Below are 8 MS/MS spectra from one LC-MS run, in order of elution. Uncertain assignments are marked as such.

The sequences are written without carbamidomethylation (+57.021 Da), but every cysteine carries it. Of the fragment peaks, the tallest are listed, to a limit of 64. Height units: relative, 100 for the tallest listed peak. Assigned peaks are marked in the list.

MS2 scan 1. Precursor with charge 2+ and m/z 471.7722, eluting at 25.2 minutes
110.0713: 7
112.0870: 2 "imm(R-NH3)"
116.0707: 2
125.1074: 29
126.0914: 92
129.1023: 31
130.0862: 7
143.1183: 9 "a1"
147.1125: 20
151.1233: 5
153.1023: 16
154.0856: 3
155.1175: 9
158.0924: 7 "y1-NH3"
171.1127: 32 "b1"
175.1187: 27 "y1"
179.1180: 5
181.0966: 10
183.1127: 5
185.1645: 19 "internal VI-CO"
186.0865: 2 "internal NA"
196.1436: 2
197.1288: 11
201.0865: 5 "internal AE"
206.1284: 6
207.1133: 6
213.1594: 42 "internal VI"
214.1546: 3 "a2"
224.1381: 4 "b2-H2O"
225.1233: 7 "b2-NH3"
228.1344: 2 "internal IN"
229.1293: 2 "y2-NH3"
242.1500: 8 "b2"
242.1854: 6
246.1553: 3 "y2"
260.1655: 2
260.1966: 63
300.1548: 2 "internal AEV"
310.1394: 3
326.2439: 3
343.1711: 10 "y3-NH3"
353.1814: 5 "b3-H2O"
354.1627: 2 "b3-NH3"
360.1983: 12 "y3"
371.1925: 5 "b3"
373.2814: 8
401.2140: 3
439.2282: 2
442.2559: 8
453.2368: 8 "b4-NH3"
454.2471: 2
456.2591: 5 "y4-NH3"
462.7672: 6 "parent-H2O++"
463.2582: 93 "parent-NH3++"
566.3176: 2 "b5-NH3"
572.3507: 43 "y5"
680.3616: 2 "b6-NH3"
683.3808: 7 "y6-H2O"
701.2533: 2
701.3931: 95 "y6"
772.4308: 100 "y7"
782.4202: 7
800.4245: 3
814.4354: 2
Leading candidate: (ac)-KAEVINAR, probability 90%

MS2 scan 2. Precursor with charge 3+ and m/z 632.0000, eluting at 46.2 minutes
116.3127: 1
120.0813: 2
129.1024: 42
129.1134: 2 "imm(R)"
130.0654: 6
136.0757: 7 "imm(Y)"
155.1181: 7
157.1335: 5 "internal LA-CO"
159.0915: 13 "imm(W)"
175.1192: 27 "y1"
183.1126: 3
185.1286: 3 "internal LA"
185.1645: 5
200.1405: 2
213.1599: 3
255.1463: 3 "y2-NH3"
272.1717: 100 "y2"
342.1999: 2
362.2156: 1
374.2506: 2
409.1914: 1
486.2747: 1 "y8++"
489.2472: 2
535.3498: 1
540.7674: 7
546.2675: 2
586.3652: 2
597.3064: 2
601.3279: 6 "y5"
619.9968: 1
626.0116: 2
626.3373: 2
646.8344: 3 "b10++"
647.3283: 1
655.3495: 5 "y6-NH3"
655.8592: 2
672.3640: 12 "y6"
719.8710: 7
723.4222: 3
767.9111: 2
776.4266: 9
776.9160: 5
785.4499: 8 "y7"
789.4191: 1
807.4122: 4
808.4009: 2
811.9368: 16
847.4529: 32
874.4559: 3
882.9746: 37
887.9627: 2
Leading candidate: LKKYDNCWLALTDPR with an M+1 precursor, probability 80%; else something else, probability 20%

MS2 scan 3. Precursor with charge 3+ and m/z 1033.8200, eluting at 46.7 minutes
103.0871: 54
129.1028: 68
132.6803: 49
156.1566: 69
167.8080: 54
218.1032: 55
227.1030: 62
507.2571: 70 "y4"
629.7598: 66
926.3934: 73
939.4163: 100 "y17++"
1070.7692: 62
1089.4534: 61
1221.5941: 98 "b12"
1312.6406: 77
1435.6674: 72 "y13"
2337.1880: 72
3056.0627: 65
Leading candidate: GFSSSSKDQIAIPEDTPENTETASVCTKV with an M+1 precursor, probability 60%; else something else, probability 40%

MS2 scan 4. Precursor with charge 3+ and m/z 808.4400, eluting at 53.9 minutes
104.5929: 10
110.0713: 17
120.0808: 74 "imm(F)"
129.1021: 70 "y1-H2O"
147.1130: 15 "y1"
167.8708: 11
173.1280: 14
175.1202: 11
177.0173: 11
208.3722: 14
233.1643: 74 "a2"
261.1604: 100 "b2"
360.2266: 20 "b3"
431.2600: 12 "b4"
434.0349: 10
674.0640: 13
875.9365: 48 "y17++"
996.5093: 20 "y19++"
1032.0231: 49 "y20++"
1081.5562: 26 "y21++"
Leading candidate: LFVALQGCMDKGKELSGLGSALK with an M+1 precursor, probability 60%; else something else, probability 40%

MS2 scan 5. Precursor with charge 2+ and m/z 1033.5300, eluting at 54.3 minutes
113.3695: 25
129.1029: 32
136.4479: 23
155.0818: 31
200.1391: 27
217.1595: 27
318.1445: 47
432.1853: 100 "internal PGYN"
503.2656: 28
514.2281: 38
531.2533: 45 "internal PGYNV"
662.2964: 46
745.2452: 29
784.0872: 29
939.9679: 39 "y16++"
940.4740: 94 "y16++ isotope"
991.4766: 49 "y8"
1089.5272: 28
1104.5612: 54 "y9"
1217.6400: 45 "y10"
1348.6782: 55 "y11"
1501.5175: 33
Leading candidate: SVPGYNVMILDDNMQKLK with an M+1 precursor, probability 90%
Organism: Homo sapiens

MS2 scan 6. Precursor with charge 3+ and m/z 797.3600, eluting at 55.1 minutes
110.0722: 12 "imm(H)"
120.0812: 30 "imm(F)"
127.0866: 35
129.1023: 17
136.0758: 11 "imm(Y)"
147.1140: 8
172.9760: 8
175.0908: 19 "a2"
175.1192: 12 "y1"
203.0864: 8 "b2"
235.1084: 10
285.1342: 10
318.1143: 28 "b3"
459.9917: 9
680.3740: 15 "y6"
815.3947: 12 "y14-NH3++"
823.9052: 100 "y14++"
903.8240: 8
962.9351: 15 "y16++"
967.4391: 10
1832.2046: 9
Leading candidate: AMDFYDPARHNEFDFISGTR with an M+1 precursor, probability 90%
Organism: Homo sapiens

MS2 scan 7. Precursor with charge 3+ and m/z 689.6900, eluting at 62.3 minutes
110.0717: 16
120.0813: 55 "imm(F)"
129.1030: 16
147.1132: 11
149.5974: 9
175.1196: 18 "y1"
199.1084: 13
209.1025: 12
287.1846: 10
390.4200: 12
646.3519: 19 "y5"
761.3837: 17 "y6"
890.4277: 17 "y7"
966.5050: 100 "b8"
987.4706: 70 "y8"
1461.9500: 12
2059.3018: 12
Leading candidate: FRLSLFSDLPEDTELQR with an M+1 precursor, probability 90%
Organism: Homo sapiens

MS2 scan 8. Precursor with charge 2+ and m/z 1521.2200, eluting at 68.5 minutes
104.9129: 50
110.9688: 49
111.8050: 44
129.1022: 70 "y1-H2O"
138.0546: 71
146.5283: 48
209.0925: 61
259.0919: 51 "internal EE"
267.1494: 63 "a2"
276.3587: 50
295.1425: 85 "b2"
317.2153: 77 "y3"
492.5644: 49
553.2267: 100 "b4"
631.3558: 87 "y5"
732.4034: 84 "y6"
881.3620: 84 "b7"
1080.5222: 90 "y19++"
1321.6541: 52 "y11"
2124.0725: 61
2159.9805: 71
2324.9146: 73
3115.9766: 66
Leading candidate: FFEEVNDPAKNDALEMVEETTWQGLK with an M+1 precursor, probability 90%
Organism: Homo sapiens

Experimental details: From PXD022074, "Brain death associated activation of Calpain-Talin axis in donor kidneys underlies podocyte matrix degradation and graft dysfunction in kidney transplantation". Origin (species): Homo sapiens. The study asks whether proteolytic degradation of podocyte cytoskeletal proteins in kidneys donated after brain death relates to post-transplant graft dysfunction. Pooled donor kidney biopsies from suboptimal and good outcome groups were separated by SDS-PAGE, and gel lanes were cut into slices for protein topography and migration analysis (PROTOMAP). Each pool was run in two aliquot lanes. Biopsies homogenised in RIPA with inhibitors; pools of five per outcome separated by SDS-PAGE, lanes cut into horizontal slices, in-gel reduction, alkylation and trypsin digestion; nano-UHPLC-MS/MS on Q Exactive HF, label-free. The sample: run type: fraction series; material: kidney cortex biopsy, pooled; fraction: gel slice 11. Cleaved with trypsin. Acquisition was done on Q Exactive HF.